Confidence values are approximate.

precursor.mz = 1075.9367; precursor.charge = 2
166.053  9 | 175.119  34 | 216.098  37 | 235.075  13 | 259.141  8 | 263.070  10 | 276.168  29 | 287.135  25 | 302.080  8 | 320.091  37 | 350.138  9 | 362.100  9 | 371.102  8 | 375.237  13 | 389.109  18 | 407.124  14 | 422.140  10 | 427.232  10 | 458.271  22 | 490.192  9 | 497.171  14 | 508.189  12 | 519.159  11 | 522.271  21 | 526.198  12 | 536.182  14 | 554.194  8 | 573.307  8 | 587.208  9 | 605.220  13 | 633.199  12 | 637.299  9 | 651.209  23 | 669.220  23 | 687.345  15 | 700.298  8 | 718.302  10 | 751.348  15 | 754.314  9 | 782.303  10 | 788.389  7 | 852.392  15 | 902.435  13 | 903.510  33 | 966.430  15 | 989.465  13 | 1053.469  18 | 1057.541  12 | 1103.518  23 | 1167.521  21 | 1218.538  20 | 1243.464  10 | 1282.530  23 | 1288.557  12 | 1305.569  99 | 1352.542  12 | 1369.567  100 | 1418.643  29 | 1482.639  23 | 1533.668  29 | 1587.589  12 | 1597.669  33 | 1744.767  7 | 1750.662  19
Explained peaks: 1369.567 is y12, 1305.569 is y12-CH4SO, 216.098 is internal-NT, 320.091 is b3, 175.119 is y1, 1597.669 is y14, 276.168 is y2, 651.209 is b6-H2O, 1282.530 is y11, 1482.639 is y13, 669.220 is b6, 458.271 is y4-CH4SO, 1167.521 is y10, 522.271 is y4, 1218.538 is y11-CH4SO, 1053.469 is y9, 389.109 is b4-H2O, 852.392 is y7, 966.430 is y8, 687.345 is y6-CH4SO, 751.348 is y6, 536.182 is b5-H2O, 497.171 is internal-DM(ox)SF, 407.124 is b4, 902.435 is y8-CH4SO, 375.237 is y3, 235.075 is internal-M(ox)S, 605.220 is b6-CH4SO, 989.465 is y9-CH4SO, 526.198 is a5, 1352.542 is y12-NH3, 718.302 is b7-CH4SO, 782.303 is b7, 263.070 is internal-DM(ox), 490.192 is b5-CH4SO, 637.299 is y5, 754.314 is a7, 350.138 is internal-SFD, 302.080 is b3-H2O, 259.141 is y2-NH3, 554.194 is b5, 1744.767 is y15, 788.389 is y7-CH4SO
Candidates:
* GDM(ox)SFDISDNSNTNDM(ox)VTR: near certain
PTMs: oxidation on M3 and oxidation on M16
Molecular formula: C83H131N25O38S2
Share of listed intensity explained: 74%
Bonds covered: 16 of 18
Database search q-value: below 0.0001
From protein: Peptidase_M13_N domain-containing protein (nep-17, O45569)
Location: 128-146
Species: Caenorhabditis elegans

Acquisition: Species in the dataset: Caenorhabditis elegans and Homo sapiens. The digest was prepared with trypsin. Acquisition: HCD on Q Exactive HF.